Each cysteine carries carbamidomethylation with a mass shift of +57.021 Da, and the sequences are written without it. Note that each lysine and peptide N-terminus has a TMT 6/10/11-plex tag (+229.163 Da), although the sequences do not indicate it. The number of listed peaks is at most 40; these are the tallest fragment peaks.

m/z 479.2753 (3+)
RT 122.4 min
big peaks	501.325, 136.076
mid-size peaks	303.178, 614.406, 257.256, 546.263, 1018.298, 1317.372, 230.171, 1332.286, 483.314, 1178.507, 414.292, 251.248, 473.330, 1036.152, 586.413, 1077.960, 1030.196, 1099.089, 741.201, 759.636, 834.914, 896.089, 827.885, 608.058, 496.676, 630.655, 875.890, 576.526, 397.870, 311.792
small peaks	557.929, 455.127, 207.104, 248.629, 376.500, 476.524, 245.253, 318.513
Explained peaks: 136.076 = immonium Y, 230.171 = whole tag, 303.178 = y2, 414.292 = b2, 473.330 = a3, 483.314 = b3-H2O, 501.325 = b3, 546.263 = y4, 586.413 = a4, 614.406 = b4
Possible identities:
1) LASIYLQDQR	99%
Elemental formula: C61[13C]4H107N16[15N]O19 | Explained intensity: 43% | Protein: Cilia- and flagella-associated protein 70 (MGAL_10B035519, A0A8B6DL90) | Residues: 588-597 | Organism: Mytilus galloprovincialis | Measured neutral mass: 1434.804 Da

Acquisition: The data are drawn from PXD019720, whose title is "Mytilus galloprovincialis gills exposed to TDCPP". The biological source of the sample is Mytilus galloprovincialis. Sample details: run type: fraction series; material: gills; mixed conditions: control, solvent control (acetone) and TDCPP 10 µg/L at 7 and 28 days; extract: high pH reversed-phase peptide fraction; fraction: fraction 5. The digestion used trypsin. Analysis was carried out on LTQ Orbitrap Elite.